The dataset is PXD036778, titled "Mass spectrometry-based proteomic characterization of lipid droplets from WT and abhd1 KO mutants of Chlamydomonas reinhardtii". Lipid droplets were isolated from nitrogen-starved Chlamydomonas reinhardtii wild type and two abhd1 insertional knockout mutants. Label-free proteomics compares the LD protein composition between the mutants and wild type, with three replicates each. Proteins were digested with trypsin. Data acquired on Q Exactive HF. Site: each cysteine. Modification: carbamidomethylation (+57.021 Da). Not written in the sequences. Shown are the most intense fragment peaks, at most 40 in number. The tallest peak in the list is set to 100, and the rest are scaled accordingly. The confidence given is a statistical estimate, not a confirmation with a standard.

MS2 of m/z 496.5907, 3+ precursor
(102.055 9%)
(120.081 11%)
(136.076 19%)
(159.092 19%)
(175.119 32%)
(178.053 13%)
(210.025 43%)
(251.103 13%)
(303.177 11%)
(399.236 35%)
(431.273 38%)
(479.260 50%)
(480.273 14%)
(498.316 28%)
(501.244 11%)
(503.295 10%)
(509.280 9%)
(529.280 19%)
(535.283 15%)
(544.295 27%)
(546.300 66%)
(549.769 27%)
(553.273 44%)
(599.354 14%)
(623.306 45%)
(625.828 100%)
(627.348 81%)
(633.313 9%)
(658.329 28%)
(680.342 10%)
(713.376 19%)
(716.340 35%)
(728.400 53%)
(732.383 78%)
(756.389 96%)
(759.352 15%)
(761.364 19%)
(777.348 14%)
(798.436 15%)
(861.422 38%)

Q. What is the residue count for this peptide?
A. Residue count: 11.

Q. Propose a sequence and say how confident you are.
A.
1) RLEVEEWDKQR	confident, 99%

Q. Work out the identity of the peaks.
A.
y1+ +R: 175.119
y2+ +Q: 303.177
y3+ +K: 431.273
y4+ +D: 546.300
y5+ +W: 732.383
y6+ +E: 861.422
b3+ +RLE: 399.236
b5+ +VE: 627.348
b6+ +E: 756.389
a5+: 599.354
immonium E: 102.055
immonium W: 159.092

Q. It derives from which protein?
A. Uncharacterized protein (CHLRE_12g532100v5, A0A2K3D4W3), residues 345 to 355.

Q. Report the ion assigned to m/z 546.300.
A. mz=546.300; ion=y4+; description=the last 4 residues (DKQR), charge 1+

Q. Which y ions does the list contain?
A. y1, y2, y3, y4, y5 and y6.